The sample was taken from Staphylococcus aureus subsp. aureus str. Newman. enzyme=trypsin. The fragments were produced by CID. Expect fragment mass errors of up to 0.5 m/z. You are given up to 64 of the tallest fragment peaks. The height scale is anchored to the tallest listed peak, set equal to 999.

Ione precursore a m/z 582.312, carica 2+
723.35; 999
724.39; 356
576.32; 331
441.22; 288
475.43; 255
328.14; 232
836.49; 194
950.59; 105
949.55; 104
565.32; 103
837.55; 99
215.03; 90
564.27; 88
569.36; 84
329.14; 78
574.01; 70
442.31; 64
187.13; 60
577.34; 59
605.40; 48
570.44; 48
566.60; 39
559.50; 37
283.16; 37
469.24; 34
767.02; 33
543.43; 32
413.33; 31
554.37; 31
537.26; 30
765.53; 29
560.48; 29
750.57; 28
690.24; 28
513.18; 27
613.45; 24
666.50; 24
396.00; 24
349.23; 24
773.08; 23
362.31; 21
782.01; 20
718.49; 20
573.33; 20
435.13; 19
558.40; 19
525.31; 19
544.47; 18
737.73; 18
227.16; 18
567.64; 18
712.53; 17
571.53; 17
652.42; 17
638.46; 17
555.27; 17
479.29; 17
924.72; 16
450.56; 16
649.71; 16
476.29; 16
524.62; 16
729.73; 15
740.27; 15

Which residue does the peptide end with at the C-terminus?
It is arginine (R).

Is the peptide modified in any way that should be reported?
Yes, the peptide is modified: a heavy SILAC label on R9.

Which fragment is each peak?
y4: 576.32
y5 +F: 723.35
y5++: 362.31
y6 +L: 836.49
y7 +L: 949.55
y7++: 475.43
b2 +DV: 215.03
b3 +L: 328.14
b4 +L: 441.22
a2: 187.13
a4: 413.33
b4 13C: 442.31
y4 13C: 577.34
y5 13C: 724.39
y6 13C: 837.55

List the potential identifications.
DVLLFPYMR[+10.0083]
How sure: 0.99
Other contenders: none

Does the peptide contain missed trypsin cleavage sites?
No site was missed.